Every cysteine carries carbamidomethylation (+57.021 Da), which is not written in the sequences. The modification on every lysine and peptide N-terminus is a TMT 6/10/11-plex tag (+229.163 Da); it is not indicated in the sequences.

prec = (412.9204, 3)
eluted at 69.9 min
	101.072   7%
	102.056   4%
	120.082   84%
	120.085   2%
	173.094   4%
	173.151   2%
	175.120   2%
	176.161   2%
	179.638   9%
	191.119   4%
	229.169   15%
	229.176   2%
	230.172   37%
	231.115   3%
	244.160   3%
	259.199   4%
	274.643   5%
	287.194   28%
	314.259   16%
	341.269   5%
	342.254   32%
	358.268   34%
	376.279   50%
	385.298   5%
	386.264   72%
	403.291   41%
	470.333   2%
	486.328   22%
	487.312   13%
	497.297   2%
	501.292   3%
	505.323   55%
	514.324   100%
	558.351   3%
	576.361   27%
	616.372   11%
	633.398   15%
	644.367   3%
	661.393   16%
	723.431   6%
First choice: GVQFAEK (0.99)
Mods: only the fixed ones | Calculated monoisotopic mass: 1235.7280 Da | Mass error: +9.2 ppm | Bond coverage: 6 of 6 | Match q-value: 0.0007 | Stretches of unproven order: none
Labelled peaks: imm Q 101.072, imm E 102.056, imm F 120.082, whole tag 230.172, y(2)-H2O 2+ 244.160, a(1) 259.199, b(1) 287.194, a(2) 358.268, y(1) 376.279, b(2) 386.264, a(3) 486.328, y(2)-H2O 487.312, b(3)-NH3 497.297, y(2) 505.323, b(3) 514.324, y(3)-H2O 558.351, y(3) 576.361, a(4) 633.398, b(4)-NH3 644.367, b(4) 661.393, y(4) 723.431

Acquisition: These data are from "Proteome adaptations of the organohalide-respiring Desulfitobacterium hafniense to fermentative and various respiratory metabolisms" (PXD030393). The sample material stems from Desulfitobacterium hafniense DCB-2. The sample: strain: DCB-2; material: cells; extract: OFF-Gel peptide fraction; fraction: 07. Proteins were subjected to digestion with trypsin. Tandem mass spectra were obtained on Orbitrap Fusion Lumos by means of HCD fragmentation.